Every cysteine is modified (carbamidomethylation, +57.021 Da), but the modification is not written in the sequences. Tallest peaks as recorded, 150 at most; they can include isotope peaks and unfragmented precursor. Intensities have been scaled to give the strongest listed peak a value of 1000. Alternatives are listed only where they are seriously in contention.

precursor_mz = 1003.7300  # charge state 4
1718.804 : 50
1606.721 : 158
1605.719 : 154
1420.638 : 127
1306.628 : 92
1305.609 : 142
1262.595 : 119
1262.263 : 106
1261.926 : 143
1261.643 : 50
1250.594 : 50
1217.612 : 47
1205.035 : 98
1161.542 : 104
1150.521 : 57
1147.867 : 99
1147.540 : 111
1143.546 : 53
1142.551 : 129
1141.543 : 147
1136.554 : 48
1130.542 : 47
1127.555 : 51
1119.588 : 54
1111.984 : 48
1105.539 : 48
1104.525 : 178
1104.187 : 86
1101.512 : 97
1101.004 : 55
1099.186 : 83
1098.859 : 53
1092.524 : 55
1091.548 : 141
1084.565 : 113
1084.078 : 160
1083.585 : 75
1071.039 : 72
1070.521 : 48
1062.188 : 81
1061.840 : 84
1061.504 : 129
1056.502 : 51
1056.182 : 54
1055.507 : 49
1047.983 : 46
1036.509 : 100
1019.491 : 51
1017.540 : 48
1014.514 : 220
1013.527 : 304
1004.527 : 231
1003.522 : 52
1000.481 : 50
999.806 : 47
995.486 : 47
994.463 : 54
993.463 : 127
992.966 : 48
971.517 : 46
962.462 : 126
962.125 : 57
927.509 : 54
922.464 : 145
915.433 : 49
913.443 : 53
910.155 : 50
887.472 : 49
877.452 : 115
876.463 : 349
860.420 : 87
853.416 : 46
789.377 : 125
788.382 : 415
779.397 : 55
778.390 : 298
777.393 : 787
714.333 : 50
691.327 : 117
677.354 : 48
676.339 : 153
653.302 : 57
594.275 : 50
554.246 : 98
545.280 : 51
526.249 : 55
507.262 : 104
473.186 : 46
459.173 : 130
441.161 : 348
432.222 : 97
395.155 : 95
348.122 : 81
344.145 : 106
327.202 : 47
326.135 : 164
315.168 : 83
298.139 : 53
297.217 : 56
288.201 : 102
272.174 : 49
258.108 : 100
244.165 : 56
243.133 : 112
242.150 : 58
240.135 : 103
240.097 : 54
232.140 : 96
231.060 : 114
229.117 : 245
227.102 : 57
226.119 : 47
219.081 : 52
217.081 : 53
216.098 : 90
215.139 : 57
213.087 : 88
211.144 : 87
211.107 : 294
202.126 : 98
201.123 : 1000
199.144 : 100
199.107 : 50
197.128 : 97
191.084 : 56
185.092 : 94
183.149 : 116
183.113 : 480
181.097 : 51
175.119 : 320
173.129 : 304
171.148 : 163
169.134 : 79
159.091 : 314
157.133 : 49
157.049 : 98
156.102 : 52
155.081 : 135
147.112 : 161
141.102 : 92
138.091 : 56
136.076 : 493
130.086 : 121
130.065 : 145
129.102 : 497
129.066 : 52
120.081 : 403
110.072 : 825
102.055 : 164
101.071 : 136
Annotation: {"175.119": "y1 +R", "432.222": "y3 +QE", "676.339": "y5 +ML", "777.393": "y6 +T", "876.463": "y7 +V", "1013.527": "y8 +H", "507.262": "y8(2+)", "1305.609": "y10 +YE", "1420.638": "y11 +D", "1605.719": "y13 +GQ", "1718.804": "y14 +L", "992.966": "y16(2+) +HE", "691.327": "y17(3+) +S", "1061.504": "y27(3+)", "1104.187": "y28(3+) +Q", "229.117": "b2 +EV", "344.145": "b3 +D", "459.173": "b4 +D", "915.433": "y15-H2O(2+)", "1141.543": "y20-NH3(2+)", "211.107": "b2-H2O", "326.135": "b3-H2O", "441.161": "b4-H2O", "554.246": "b5-H2O", "102.055": "a1", "201.123": "a2", "129.066": "internal AG", "171.148": "internal VV-CO", "199.144": "internal VV", "215.139": "internal LE-CO", "216.098": "internal AGS", "231.060": "internal DD", "240.097": "internal EQ-H2O", "242.150": "internal LQ", "243.133": "internal LE", "258.108": "internal EQ", "315.168": "internal VAGS", "327.202": "internal VVAG", "473.186": "internal DDLE", "101.071": "immonium Q", "110.072": "immonium H", "136.076": "immonium Y", "159.091": "immonium W", "202.126": "a2 M+1", "778.390": "y6 M+1", "779.397": "y6 M+2", "993.463": "y16(2+) M+1", "1061.840": "y27(3+) M+1", "1104.525": "y28(3+) M+1", "1606.721": "y13 M+1"}
Ranked matches:
* EVDDLEQWIAEREVVAGSHELGQDYEHVTMLQER selected as M+1 (confidence 0.85)
* none of these (confidence 0.15)
Calculated mass: 4009.8752 Da; Explained intensity: 50%; Protein match: Spectrin beta chain, non-erythrocytic 1 (SPTBN1, Q01082); Measured neutral mass: 4010.891 Da (M+1 peak); Order not shown by the fragments: E1-V2, L5-E6, W8-G17, H19-E20, G22-Q23, Y25-E26, M30-L31, Q32-E33

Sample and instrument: In terms of species, the sample is from Homo sapiens. The sample: material: peripheral blood mononuclear cells; treatment: inflammatory stimulation; extract: nuclear proteins; method: Q Exactive LC-MS/MS. The sample was digested using trypsin. Ion dissociation was performed by HCD.